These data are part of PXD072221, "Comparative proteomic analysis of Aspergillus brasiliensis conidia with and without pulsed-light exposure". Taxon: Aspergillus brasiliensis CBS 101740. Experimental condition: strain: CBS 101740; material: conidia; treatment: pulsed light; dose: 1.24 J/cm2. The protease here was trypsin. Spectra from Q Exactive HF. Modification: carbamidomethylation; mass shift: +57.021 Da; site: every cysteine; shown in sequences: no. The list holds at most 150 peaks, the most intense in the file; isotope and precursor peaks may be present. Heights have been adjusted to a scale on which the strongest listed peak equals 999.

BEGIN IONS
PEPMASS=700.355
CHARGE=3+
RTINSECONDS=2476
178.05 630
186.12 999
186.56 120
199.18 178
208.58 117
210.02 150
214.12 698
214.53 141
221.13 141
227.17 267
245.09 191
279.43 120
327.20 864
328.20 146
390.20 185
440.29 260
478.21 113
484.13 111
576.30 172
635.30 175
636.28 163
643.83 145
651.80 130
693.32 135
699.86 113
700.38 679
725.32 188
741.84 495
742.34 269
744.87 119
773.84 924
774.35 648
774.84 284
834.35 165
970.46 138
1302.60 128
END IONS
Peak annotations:
y3 +NEK: 390.20
y5 +SV: 576.30
y9: 970.46
y13: 1302.60
y13++: 651.80
y14++ +M(ox): 725.32
y15++ +P: 773.84
b2 +NV: 214.12
b3 +L: 327.20
b4 +L: 440.29
y14-CH4SO++: 693.32
y15-CH4SO++: 741.84
a2: 186.12
LL-CO internal: 199.18
LL internal: 227.17
PM(ox) internal: 245.09
b3 isotope: 328.20
y15-CH4SO++ isotope: 742.34
y15++ isotope: 774.35
Best candidate: NVLLLPM(ox)GSSTDAAHSVNEK (90%)
Modifications: oxidation on M7; Calculated monoisotopic mass: 2098.0365 Da; Share of listed intensity explained: 67%; Bond coverage: 9 of 19; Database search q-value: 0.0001; Protein match: Peptidase M20 dimerisation domain-containing protein (ASPBRDRAFT_37634, A0A1L9V3I0); Precursor neutral mass: 2098.043 Da